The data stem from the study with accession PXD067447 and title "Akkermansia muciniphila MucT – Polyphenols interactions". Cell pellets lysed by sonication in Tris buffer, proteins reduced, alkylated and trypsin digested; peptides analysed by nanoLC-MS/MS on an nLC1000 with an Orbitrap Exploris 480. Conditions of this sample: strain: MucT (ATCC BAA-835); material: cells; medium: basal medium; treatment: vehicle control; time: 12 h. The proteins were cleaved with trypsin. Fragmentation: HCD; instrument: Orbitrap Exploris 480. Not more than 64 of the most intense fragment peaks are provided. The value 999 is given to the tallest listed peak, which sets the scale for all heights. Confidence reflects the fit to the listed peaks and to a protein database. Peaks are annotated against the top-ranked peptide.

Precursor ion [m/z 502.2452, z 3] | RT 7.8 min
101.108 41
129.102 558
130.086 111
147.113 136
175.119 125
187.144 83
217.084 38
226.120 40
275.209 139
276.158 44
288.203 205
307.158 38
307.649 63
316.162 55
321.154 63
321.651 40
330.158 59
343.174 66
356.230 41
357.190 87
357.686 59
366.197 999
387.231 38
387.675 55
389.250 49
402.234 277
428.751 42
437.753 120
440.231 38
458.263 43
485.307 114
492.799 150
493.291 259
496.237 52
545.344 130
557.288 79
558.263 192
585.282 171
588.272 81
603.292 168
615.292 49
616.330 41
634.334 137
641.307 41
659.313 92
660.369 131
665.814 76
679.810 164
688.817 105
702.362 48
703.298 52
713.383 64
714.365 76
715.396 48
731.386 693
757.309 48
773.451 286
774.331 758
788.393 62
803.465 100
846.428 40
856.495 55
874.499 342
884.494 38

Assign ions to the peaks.
147.113 [y(1)], 276.158 [y(2)], 634.334 [y(5)], 731.386 [y(6)], 366.197 [y(6)++], 846.428 [y(7)], 343.174 [b(3)], 558.263 [b(5)], 659.313 [b(6)], 330.158 [b(6)++], 774.331 [b(7)], 387.675 [b(7)++], 615.292 [b(11)++], 679.810 [b(12)++], 129.102 [y(1)-H2O], 130.086 [y(1)-NH3], 616.330 [y(5)-H2O], 713.383 [y(6)-H2O], 714.365 [y(6)-NH3], 357.190 [y(6)-H2O++], 357.686 [y(6)-NH3++], 641.307 [b(6)-H2O], 321.154 [b(6)-H2O++], 321.651 [b(6)-NH3++], 757.309 [b(7)-NH3], 496.237 [parent-H2O+++], 217.084 [int(TD)], 585.282 [int(PARME)], 101.108 [Imm-K]

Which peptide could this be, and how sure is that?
{"ADRTNTDPARMEK": "99%"}

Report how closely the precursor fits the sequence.
Theory gives m/z 502.2439; the error is then +2.5 ppm.

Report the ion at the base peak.
The identity of the m/z 366.197 peak is y(6)++: the last 6 residues (PARMEK), charge 2+.